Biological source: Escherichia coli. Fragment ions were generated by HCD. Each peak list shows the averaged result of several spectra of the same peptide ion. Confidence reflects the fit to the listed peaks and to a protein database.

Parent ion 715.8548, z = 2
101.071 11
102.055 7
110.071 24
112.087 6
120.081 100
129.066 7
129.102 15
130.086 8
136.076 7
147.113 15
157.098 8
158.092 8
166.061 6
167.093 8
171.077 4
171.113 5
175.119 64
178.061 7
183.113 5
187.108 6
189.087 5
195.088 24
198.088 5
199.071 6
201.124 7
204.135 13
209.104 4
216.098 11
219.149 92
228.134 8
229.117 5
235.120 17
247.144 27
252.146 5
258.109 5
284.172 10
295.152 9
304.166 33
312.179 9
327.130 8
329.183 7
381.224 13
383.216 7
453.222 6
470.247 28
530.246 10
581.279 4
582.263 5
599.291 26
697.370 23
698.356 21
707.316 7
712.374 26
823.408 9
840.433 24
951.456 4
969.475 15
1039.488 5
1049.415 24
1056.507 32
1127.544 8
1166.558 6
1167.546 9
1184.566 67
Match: FVGASEQLESAHR
Conf.: firm
PTMs: none; Matched intensity: 73%; Backbone bonds with an ion: 11 of 12; Source protein: Outer membrane protein TolC (tolC, P02930); Position in protein: 331-343
Identified fragments: 175.119 is y1, 312.179 is y2, 383.216 is y3, 470.247 is y4, 599.291 is y5, 712.374 is y6, 840.433 is y7, 969.475 is y8, 1056.507 is y9, 1127.544 is y10, 1184.566 is y11, 247.144 is b2, 304.166 is b3, 158.092 is y1-NH3, 295.152 is y2-NH3, 453.222 is y4-NH3, 581.279 is y5-H2O, 582.263 is y5-NH3, 823.408 is y7-NH3, 951.456 is y8-H2O, 1039.488 is y9-NH3, 1166.558 is y11-H2O, 1167.546 is y11-NH3, 219.149 is a2, 129.066 is int GA, 129.102 is int VG-CO, 157.098 is int VG, 198.088 is int GAS-H2O, 209.104 is int AH, 216.098 is int GAS, 228.134 is int VGA, 258.109 is int EQ, 101.071 is immonium Q, 102.055 is immonium E, 110.071 is immonium H, 112.087 is immonium R-NH3, 120.081 is immonium F